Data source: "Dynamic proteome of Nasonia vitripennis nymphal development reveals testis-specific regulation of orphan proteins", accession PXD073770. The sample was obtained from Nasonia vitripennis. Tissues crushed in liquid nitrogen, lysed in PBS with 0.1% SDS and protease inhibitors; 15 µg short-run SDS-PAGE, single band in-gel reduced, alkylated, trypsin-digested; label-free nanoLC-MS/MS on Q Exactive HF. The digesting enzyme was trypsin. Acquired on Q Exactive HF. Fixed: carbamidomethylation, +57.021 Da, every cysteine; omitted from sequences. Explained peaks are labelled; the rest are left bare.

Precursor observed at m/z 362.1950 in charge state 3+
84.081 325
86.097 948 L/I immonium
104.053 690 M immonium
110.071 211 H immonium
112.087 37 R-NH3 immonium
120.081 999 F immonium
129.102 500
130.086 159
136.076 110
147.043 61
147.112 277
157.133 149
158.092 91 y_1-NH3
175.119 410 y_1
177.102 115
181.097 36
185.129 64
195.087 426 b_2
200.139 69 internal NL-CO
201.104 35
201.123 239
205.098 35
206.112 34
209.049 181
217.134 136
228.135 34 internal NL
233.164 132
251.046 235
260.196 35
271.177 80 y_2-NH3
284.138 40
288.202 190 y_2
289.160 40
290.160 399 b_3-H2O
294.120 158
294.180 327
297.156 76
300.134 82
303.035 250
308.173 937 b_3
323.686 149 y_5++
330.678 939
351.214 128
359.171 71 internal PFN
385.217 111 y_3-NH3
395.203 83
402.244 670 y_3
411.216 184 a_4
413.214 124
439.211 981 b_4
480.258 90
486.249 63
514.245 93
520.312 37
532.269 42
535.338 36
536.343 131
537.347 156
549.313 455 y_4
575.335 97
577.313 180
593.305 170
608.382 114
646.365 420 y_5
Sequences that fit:
- HGLMPFNLR, 0.99
Theoretical neutral mass: 1083.5648 Da | Precursor mass error: -1.5 ppm | Matched intensity: 58% | Bond coverage: 7 of 8 | Observed mass: 1083.563 Da